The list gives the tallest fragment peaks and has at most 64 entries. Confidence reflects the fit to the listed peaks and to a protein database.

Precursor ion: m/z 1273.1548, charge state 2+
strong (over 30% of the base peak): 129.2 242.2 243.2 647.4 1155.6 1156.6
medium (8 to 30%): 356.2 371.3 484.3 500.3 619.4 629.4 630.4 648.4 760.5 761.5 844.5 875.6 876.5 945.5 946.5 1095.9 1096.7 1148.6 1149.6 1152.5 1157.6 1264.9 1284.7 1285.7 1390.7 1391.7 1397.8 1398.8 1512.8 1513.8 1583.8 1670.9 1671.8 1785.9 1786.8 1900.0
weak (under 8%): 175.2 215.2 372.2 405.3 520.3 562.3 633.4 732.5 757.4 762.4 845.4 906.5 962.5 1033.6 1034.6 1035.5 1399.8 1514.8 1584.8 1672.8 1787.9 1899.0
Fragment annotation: {"y1 +R": 175.2, "y3 +PV": 371.3, "y4 +E": 500.3, "y6 +QE": 757.4, "y7 +S": 844.5, "y10 +PIT": 1155.6, "y11 +E": 1284.7, "y12 +L": 1397.8, "y13 +D": 1512.8, "y14 +A": 1583.8, "y15 +S": 1670.9, "y16 +D": 1785.9, "y19²⁺ +KYI": 1095.9, "b2 +LE": 243.2, "b3 +I": 356.2, "b4 +K": 484.3, "b5 +Y": 647.4, "b6 +I": 760.5, "b7 +D": 875.6, "b8 +S": 962.5, "b9 +A": 1033.6, "b10 +D": 1148.6, "b12 +LE": 1390.7, "a2": 215.2, "a5": 619.4, "a6": 732.5, "y5 or b5-H2O": 629.4, "y8 or b8-NH3": 945.5, "y3+i": 372.2, "b5+i": 648.4, "b6+i": 761.5, "y7+i": 845.4, "b7+i": 876.5, "b9+i": 1034.6, "b10+i": 1149.6, "y10+i": 1156.6, "y11+i": 1285.7, "b12+i": 1391.7, "y12+i": 1398.8, "y13+i": 1513.8, "y14+i": 1584.8, "y15+i": 1671.8, "y16+i": 1786.8}
Sequence: LEIKYIDSADLEPITSQEEPVR
Estimated probability: 99%
Modified residues: none | Cleavages seen: 16 of 21 | Organism: Homo sapiens | Precursor neutral mass: 2544.295 Da | Order not fixed by the main ion series: L1-E2, P13-T15, Q17-E18, P20-V21

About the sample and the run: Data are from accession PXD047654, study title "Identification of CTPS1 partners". The material is from Homo sapiens. Experimental condition: strain: HEK293T; material: cells; extract: GFP-Trap immunoprecipitate, on-bead tryptic digest. Digest: trypsin. MS2 spectra: HCD, acquired on Orbitrap Fusion. Fragment tolerance: 0.5 m/z.